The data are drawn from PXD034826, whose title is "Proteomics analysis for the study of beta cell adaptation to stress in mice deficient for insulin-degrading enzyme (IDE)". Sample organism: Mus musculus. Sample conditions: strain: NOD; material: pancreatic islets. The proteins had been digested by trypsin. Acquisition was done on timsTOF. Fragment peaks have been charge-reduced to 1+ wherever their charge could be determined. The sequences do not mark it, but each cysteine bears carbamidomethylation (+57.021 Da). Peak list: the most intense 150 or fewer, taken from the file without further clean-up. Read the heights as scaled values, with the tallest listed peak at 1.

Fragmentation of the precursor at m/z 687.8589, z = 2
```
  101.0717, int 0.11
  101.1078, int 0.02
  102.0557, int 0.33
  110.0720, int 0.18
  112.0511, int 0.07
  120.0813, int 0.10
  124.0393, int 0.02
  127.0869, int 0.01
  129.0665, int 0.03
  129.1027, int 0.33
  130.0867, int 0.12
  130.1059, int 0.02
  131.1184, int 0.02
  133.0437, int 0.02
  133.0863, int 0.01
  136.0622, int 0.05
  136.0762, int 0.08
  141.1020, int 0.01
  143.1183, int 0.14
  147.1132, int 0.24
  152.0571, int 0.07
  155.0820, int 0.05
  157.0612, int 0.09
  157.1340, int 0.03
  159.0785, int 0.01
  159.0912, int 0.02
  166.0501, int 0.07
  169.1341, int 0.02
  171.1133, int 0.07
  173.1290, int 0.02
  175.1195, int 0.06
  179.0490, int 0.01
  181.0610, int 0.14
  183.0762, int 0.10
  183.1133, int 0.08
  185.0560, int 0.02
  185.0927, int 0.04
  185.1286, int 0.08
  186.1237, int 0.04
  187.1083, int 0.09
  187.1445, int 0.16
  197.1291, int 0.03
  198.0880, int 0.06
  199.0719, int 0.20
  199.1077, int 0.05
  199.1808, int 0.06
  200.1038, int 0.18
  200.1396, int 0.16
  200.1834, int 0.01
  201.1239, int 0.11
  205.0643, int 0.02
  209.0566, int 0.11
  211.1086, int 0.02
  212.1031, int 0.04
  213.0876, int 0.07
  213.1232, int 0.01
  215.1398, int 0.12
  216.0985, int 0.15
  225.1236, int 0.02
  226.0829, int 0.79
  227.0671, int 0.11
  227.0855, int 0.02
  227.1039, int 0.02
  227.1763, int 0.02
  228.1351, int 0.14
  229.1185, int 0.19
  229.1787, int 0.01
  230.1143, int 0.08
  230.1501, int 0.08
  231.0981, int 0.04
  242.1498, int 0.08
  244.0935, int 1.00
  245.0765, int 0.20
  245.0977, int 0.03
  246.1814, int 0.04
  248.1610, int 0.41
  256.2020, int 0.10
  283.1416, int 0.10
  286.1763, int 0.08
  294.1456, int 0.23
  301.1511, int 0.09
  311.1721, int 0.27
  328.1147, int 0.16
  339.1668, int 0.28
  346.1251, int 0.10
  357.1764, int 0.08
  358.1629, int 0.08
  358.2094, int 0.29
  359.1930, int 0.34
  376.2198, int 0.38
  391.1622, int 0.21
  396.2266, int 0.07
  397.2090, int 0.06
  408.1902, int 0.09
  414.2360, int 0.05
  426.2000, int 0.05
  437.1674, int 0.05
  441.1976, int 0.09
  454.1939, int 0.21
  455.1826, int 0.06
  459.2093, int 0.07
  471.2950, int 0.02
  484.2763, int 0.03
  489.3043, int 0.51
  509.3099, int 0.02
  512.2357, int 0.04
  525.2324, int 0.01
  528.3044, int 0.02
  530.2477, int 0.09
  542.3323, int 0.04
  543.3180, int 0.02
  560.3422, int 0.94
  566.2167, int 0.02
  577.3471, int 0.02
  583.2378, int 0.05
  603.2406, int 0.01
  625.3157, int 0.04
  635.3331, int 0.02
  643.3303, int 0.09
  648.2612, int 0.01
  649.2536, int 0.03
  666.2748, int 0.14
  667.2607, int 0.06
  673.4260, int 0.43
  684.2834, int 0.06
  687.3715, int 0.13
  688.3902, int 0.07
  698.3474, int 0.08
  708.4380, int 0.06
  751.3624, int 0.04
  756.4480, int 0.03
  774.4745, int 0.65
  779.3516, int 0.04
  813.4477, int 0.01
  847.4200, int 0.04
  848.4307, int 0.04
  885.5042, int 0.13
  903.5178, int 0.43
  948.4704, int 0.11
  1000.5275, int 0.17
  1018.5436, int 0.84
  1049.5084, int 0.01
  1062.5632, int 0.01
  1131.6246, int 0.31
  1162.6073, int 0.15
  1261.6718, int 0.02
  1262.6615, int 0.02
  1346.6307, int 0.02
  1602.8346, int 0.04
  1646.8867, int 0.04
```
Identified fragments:
101.0717  imm Q
101.1078  imm K
102.0557  a1
129.1027  y1-H2O
130.0867  y1-NH3
130.1059  y1-H2O iso1
147.1132  y1
157.1340  int(IA-CO)
185.1286  int(IA)
187.1445  int(TI-CO)
197.1291  int(TI-H2O)
200.1396  int(NL-CO)
201.1239  int(LD-CO)
212.1031  int(QT-H2O)
213.0876  int(ET-H2O)
215.1398  int(TI)
216.0985  a2
226.0829  b2-H2O
227.0671  b2-NH3
227.0855  b2-H2O iso1
228.1351  int(NL)
229.1185  int(LD)
230.1143  int(QT)
230.1501  y2-H2O
231.0981  int(ET)
242.1498  int(LQ)
244.0935  b2
245.0765  int(DE)
245.0977  b2 iso1
248.1610  y2
286.1763  int(TIA)
328.1147  int(DET-H2O)
339.1668  b3-H2O
346.1251  int(DET)
357.1764  b3
358.1629  int(LDE)
358.2094  y3-H2O
359.1930  y3-NH3
376.2198  y3
414.2360  int(ALQT)
454.1939  b4-H2O
455.1826  b4-NH3
459.2093  int(LDET)
471.2950  y4-H2O
489.3043  y4
542.3323  y5-H2O
543.3180  y5-NH3
560.3422  y5
583.2378  b5-H2O
673.4260  y6
684.2834  b6-H2O
774.4745  y7
885.5042  y8-H2O
903.5178  y8
1000.5275  y9-H2O
1018.5436  y9
1131.6246  y10
Candidate peptides:
1. ENLDETIALQTK, near certain, 99%
PTMs: none
Chemical formula: C58H99N15O23
Monoisotopic mass: 1373.7038 Da
Precursor error: -0.4 ppm
Matched intensity: 68%
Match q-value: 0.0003
Protein match: Secretogranin-3 (Scg3, P47867)
Location: 332-343
Organism: Mus musculus
Neutral mass: 1373.703 Da
Specificity: one end was not made by the enzyme
Order not shown by the fragments: E1-N2